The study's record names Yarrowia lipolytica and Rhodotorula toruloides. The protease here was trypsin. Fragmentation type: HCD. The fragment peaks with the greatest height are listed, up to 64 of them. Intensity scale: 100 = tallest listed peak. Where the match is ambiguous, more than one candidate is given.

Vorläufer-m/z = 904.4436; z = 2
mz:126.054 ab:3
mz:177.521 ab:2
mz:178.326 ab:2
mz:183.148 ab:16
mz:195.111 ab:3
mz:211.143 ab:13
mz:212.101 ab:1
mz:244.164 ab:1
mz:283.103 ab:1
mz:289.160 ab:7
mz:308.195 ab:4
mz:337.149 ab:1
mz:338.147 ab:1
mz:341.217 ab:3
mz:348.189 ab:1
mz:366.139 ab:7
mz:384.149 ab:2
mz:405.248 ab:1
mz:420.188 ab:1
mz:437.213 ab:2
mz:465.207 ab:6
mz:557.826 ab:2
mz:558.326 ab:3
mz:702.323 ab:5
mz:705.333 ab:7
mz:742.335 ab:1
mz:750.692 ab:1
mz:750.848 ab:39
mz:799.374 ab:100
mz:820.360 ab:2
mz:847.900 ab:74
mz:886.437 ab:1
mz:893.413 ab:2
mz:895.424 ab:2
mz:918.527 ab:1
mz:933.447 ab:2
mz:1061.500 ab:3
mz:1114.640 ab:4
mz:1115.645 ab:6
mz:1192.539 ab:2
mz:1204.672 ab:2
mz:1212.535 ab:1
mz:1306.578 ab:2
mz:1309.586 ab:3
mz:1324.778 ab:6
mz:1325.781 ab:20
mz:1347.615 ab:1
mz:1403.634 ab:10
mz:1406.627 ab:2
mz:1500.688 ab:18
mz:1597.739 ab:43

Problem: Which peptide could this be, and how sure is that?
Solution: LPPPPNMQIDAVMDGGR
Assignment confidence: 99%
Could also be: -

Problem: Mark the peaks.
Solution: 289.160 = y3 | 705.333 = y7 | 820.360 = y8 | 933.447 = y9 | 1061.500 = y10 | 1192.539 = y11 | 1306.578 = y12 | 1403.634 = y13 | 702.323 = y13++ | 1500.688 = y14 | 750.848 = y14++ | 1597.739 = y15 | 799.374 = y15++ | 847.900 = y16++ | 211.143 = b2 | 308.195 = b3 | 405.248 = b4 | 742.335 = y14-NH3++ | 183.148 = a2 | 195.111 = int. PP | 212.101 = int. PN

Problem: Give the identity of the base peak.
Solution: m/z 799.374 is identified as y15++, representing the last 15 residues (PPPNMQIDAVMDGGR), charge 2+.

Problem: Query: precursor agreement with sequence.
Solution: The error is -1.7 ppm relative to the theoretical m/z of 904.4451.

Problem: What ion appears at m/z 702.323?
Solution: Identity of m/z 702.323: y13++ - the last 13 residues (PNMQIDAVMDGGR), charge 2+.

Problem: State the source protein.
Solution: DNA-directed RNA polymerase subunit (RHTO0S_10e07690g, A0A061B639, Rhodotorula toruloides), residues 1475 to 1491; it is shared, with other genes numbering 2.